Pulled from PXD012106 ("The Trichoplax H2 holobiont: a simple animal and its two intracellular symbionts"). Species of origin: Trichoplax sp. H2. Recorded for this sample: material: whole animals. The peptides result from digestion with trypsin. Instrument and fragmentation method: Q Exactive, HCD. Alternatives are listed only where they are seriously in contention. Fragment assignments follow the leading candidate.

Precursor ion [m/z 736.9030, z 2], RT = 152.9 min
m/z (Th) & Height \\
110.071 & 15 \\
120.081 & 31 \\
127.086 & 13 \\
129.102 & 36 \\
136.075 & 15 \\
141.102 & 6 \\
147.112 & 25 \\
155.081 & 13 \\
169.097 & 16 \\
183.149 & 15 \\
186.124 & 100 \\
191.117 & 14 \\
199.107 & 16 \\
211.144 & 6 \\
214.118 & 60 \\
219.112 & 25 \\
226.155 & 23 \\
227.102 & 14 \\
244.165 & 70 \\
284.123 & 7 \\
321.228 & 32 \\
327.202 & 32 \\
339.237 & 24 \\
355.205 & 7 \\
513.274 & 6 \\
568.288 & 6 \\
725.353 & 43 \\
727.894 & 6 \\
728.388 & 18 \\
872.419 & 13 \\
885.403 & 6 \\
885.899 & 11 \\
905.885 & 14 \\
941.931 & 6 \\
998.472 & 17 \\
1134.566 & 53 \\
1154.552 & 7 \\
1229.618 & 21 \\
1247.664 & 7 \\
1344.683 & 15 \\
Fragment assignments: y1-H2O at 129.102, immonium Y at 136.075, y1 at 147.112, b2 at 226.155, y2 at 244.165, b3-H2O at 321.228, b3 at 339.237, precursor-H2O²⁺ at 727.894, precursor-NH3²⁺ at 728.388, y10 at 1134.566, b11 at 1229.618, y11 at 1247.664, y12 at 1344.683
Candidate peptides:
1) KPLPDYVSISEPK (90%)
Formula: C68H109N15O21
Precursor mass error: -0.5 ppm
Cleavages seen: 5 of 12
Source protein: 30S ribosomal protein S3, chloroplastic (TRIADDRAFT_38207, B3S7B3)
Residues: 203-215
Further peaks fit a co-eluting peptide: NVIIWGNHSSTQFPDASHAK, 3+, precursor 737.03. Ions: b2 at 214.118, b3 at 327.202, y3 at 355.205, y5 at 513.274, y7 at 725.353, y8 at 872.419